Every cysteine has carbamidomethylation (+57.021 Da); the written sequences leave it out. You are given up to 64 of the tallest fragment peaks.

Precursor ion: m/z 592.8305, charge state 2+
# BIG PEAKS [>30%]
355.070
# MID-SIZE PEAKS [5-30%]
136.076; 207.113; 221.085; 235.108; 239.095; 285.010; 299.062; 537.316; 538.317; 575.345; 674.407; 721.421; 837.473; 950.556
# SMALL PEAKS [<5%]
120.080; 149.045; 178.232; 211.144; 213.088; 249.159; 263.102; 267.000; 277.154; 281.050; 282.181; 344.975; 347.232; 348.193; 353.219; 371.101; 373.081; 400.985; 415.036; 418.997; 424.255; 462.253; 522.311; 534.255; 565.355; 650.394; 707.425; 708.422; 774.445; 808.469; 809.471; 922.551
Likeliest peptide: AYIYVLDTVK (confident, 99%)
Mods: none
Molecular formula: C57H89N11O16
Theoretical neutral mass: 1183.6489 Da
Backbone bonds with an ion: 6 of 9
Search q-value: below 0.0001
Protein: DNA polymerase epsilon catalytic subunit (LOC113505019, A0A7E5WSR5)
Species: Trichoplusia ni
Measured neutral mass: 1183.646 Da
Fragment matches:
* 837.473 = y7
* 207.113 = a2
* 950.556 = y8
* 235.108 = b2
* 674.407 = y6
* 136.076 = Y immonium
* 575.345 = y5
* 348.193 = b3
* 462.253 = y4
* 347.232 = y3

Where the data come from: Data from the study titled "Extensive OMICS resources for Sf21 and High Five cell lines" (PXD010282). Organisms in this study: Spodoptera frugiperda and Trichoplusia ni. Experimental condition: strain: High Five; material: cells; extract: tryptic peptides, high pH reversed-phase prefractionated; method: MaxQuant Andromeda peak list, HCD FTMS. Proteins were digested with trypsin. The software merged each recognised isotope cluster into one peak at charge 1.